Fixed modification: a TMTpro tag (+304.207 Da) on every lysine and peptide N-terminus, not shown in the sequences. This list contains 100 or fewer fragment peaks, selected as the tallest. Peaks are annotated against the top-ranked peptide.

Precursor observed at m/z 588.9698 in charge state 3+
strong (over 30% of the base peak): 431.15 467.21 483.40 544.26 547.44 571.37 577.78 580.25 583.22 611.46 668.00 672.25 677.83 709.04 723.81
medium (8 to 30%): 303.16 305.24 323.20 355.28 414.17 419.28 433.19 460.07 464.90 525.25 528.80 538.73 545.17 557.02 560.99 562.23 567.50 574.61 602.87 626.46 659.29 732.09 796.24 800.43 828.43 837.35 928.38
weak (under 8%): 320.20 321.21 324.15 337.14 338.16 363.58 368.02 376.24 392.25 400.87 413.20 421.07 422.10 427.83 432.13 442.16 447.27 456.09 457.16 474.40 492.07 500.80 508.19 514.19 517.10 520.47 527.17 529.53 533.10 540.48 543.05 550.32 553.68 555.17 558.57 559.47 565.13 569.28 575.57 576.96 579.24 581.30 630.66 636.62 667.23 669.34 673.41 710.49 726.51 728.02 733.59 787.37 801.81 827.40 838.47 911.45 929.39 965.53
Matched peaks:
m/z 303.16: y2 +QR
m/z 431.15: y3 +Q
m/z 544.26: y4 +L
m/z 672.25: y5 +Q
m/z 800.43: y6 +Q
m/z 928.38: y7 +Q
m/z 464.90: y7^2
m/z 528.80: y8^2 +Q
m/z 433.19: b1 +Q
m/z 580.25: b2 +M[Oxidation]
m/z 355.28: b3^2 +E
m/z 837.35: b4 +Q
m/z 419.28: b4^2
m/z 483.40: b5^2 +Q
m/z 547.44: b6^2 +Q
m/z 611.46: b7^2 +Q
m/z 668.00: b8^2 +L
m/z 732.09: b9^2 +Q
m/z 413.20: y3-H2O
m/z 414.17: y3-NH3
m/z 562.23: b2-H2O
m/z 583.22: prec-H2O^3
m/z 432.13: y3+i
m/z 581.30: b2+i
m/z 673.41: y5+i
m/z 838.47: b4+i
m/z 929.39: y7+i
Proposed peptide: QM[Oxidation]EQQQQLQQR
Conf.: 0.99
Other contenders: none
Formula: C65[13C]7H122N22[15N]2O25S
Theoretical neutral mass: 1763.8909 Da
Error: -1.9 ppm
Backbone bonds with an ion: 9 of 10
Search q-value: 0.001
Source protein: Mitochondrial import receptor subunit TOM22 homolog (Tomm22, Q9CPQ3)
Taxon: Mus musculus
Stretches of unproven order: Q10-R11

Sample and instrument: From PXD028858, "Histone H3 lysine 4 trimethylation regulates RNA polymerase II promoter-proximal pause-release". Sample from Mus musculus. Recorded for this sample: strain: E14 embryonic stem cells, DPY30-mAID; material: cells; extract: immunoprecipitate; mixed conditions: vehicle (DMSO) 0 h and auxin 8 h; anti-RNA polymerase II and IgG control pull-downs. Proteins were digested with trypsin. Which instrument and fragmentation? Orbitrap Fusion Lumos and CID. Fragment masses are of low resolution, good to about 0.5 m/z.